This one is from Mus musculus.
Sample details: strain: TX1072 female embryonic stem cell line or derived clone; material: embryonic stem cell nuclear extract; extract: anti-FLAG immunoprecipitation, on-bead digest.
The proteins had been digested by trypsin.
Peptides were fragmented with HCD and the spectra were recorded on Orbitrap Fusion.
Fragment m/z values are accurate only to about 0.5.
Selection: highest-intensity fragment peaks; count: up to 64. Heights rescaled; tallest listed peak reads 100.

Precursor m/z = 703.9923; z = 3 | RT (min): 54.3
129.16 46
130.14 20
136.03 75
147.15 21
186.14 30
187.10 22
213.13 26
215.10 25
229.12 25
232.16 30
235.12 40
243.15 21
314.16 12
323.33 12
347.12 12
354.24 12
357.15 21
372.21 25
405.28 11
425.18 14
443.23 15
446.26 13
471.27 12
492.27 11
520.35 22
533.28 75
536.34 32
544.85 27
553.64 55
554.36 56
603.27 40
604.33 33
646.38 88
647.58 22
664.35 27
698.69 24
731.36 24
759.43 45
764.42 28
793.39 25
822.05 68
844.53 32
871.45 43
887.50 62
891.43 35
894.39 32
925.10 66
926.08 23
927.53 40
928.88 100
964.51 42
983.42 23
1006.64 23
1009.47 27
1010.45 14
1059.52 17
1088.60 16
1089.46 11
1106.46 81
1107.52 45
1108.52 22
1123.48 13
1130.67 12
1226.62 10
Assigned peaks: 1106.46 is y(10), 136.03 is imm Y, 553.64 is y(10)^2, 129.16 is y(1)-H2O, 1107.52 is y(10) 13C, 891.43 is b(7), 536.34 is y(5), 894.39 is y(8), 664.35 is y(6), 544.85 is y(10)-H2O^2, 1009.47 is y(9), 229.12 is b(2), 793.39 is y(7), 520.35 is b(4), 243.15 is y(2)-H2O, 357.15 is b(3), 147.15 is y(1), 1010.45 is y(9) 13C, 492.27 is a(4)
Interpretation: VEQYLEELPDTEQSGMNK (prob. 99%)
Mods: none
Formula: C89H140N22O35S
Calculated monoisotopic mass: 2108.9572 Da
Error: -1.0 ppm
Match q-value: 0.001
Organism: Mus musculus
Observed mass: 2108.955 Da